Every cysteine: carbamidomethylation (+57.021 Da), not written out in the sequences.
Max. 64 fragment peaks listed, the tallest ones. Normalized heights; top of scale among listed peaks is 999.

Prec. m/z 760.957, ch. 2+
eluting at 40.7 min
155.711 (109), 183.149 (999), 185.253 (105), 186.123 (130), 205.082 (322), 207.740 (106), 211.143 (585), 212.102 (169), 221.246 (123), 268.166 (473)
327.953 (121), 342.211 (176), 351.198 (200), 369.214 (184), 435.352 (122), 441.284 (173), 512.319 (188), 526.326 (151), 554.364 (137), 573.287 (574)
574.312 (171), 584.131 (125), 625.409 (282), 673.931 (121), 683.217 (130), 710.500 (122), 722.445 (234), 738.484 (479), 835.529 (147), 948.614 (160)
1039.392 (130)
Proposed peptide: VGGKVALLPIPLGTAD (confident, 99%)
Chemical formula: C70H121N17O20; Calculated mass: 1519.8974 Da; Bond coverage: 8 of 15; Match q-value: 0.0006; Measured neutral mass: 1519.899 Da
Fragment assignments:
- a3, 186.123
- y2, 205.082
- int PLG, 268.166
- b4, 342.211
- int PLGT, 369.214
- b5, 441.284
- b6, 512.319
- y6, 573.287
- b7, 625.409
- b8, 738.484
- b9, 835.529
- b10, 948.614

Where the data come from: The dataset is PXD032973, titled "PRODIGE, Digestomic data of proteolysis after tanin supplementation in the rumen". Sample source (organism): Medicago x varia. No digest: the peptides were measured without adding a protease.